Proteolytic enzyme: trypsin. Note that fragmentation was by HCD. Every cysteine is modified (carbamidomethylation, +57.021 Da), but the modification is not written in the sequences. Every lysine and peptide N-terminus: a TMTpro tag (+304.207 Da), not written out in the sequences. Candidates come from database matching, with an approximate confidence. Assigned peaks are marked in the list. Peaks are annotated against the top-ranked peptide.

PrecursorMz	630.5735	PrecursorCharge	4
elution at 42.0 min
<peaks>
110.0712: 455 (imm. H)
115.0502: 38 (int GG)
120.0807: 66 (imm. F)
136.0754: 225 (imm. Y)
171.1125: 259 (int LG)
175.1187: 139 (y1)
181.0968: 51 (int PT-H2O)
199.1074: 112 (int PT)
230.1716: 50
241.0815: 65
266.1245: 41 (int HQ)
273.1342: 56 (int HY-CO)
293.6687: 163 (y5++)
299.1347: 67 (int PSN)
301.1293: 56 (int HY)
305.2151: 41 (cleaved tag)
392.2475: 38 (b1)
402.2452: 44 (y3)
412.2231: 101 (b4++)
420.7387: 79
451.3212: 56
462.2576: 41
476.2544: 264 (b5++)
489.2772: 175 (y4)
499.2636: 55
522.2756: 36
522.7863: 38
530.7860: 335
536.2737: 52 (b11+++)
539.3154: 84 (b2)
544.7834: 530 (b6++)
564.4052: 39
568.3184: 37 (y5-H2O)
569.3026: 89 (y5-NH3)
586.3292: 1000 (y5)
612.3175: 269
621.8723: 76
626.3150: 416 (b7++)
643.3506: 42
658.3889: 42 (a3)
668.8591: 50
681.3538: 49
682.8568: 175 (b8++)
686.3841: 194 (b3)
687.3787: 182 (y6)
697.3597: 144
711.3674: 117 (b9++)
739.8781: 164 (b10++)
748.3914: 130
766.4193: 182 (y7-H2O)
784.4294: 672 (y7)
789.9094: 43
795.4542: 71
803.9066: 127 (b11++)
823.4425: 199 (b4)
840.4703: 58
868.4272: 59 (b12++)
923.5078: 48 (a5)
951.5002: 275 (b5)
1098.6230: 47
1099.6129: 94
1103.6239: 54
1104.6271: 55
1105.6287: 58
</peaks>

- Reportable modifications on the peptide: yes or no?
  The answer is no.

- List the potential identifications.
  SFFHQHYLGGQEPTPSNIR
P(correct): 99%

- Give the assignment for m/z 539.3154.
  m/z 539.3154 is labelled b2, which refers to the first 2 residues (SF), charge 1+.

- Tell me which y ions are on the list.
  y1, y3, y4, y5, y6 and y7.